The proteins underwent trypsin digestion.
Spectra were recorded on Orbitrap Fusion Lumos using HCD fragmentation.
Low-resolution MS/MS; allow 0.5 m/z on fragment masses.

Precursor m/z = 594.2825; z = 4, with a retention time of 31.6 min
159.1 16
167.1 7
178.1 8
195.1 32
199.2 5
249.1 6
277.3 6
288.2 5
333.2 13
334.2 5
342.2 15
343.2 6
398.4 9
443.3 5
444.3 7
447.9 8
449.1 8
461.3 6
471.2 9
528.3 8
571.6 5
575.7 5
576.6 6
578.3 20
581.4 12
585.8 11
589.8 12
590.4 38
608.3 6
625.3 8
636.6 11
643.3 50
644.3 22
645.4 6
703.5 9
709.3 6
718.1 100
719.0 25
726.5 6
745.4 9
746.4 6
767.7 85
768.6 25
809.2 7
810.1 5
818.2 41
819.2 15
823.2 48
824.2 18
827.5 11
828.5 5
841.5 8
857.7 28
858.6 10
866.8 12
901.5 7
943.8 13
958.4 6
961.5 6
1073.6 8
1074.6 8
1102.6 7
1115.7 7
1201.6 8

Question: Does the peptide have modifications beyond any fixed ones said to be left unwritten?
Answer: Negative.

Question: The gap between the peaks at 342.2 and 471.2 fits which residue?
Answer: The difference is 129.0, which corresponds to glutamate (E), residue mass 129.0.

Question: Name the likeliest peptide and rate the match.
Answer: GHFEGDPTVYRPEGELEQWK [0.99]

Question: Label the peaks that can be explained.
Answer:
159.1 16 immonium W
167.1 7 ?
178.1 8 b2-NH3
195.1 32 b2
199.2 5 ?
249.1 6 ?
277.3 6 ?
288.2 5 ?
333.2 13 y2
334.2 5 ?
342.2 15 b3
343.2 6 ?
398.4 9 ?
443.3 5 ?
444.3 7 y3-NH3
447.9 8 ?
449.1 8 ?
461.3 6 y3
471.2 9 b4
528.3 8 b5
571.6 5 ?
575.7 5 ?
576.6 6 ?
578.3 20 y14+++
581.4 12 ?
585.8 11 ?
589.8 12 ?
590.4 38 y4
608.3 6 ?
625.3 8 b6-H2O
636.6 11 y10++
643.3 50 b6
644.3 22 b6 13C
645.4 6 ?
703.5 9 y5
709.3 6 ?
718.1 100 y11++
719.0 25 ?
726.5 6 ?
745.4 9 ?
746.4 6 ?
767.7 85 y12++
768.6 25 ?
809.2 7 ?
810.1 5 ?
818.2 41 y13++
819.2 15 ?
823.2 48 ?
824.2 18 ?
827.5 11 b15-H2O++
828.5 5 ?
841.5 8 b8
857.7 28 y14-H2O++
858.6 10 ?
866.8 12 y14++
901.5 7 ?
943.8 13 ?
958.4 6 ?
961.5 6 ?
1073.6 8 ?
1074.6 8 ?
1102.6 7 ?
1115.7 7 y9
1201.6 8 ?

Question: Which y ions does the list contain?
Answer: y2, y3, y4, y5, y9, y10, y11, y12, y13 and y14.

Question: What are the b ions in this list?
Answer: b2, b3, b4, b5, b6 and b8.